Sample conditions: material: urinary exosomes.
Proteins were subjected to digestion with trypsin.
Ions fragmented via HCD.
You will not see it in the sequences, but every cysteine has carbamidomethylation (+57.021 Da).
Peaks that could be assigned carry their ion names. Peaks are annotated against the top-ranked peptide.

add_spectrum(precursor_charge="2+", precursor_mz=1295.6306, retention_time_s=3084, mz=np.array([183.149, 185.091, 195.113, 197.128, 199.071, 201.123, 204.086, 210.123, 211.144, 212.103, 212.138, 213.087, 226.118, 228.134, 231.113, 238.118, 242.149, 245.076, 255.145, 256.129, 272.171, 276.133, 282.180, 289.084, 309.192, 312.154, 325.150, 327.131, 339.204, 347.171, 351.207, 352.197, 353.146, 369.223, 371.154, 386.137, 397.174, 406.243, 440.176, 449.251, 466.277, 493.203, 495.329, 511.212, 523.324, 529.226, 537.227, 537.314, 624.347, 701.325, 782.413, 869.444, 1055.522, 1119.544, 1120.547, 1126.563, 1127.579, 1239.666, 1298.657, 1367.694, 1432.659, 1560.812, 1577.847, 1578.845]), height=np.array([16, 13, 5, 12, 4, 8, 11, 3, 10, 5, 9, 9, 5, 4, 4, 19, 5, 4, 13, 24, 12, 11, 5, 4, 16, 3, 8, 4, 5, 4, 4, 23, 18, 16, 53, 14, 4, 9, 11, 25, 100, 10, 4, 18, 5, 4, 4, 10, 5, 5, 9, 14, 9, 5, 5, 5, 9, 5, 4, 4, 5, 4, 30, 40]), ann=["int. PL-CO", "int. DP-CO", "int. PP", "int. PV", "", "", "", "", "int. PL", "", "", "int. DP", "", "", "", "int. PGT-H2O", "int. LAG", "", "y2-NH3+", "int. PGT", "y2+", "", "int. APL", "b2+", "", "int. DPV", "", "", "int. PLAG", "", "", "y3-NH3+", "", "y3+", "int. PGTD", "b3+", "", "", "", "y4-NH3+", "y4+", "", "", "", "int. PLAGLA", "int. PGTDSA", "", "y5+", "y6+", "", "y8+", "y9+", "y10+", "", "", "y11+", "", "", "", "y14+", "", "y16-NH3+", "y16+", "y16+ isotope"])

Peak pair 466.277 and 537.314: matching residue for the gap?
For a gap of 71.037, the match is alanine (A), with residue mass 71.037.

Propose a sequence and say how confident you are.
- [Acetyl]-MDPVPGTDSAPLAGLAWSSASAPPPR, 99%